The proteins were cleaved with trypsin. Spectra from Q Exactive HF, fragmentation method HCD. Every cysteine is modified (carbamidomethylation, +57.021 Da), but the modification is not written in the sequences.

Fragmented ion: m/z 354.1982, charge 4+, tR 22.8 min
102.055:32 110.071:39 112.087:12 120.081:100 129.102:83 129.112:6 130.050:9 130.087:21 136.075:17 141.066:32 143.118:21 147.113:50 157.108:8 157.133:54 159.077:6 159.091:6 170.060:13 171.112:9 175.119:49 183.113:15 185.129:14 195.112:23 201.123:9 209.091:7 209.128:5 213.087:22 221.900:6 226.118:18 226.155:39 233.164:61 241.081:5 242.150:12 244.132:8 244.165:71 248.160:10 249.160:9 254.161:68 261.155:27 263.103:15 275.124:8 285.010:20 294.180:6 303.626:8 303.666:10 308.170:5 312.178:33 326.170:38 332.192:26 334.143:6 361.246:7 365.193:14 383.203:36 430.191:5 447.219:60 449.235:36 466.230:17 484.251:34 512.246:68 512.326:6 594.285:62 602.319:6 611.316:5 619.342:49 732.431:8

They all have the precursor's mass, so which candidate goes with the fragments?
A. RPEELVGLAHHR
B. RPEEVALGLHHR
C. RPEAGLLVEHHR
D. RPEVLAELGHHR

B

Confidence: secure
Explained peaks:
ion	m/z
immonium E	102.055
immonium H	110.071
immonium R-NH3	112.087
a1	129.112
y1-H2O	157.108
y1	175.119
int. ALG	242.150
b2	254.161
int. GLH	308.170
y2	312.178
b3-H2O	365.193
b3	383.203
y3	449.235
a4	484.251
b4	512.246
b5-NH3	594.285
y5-NH3	602.319
b5	611.316
y5	619.342
y6	732.431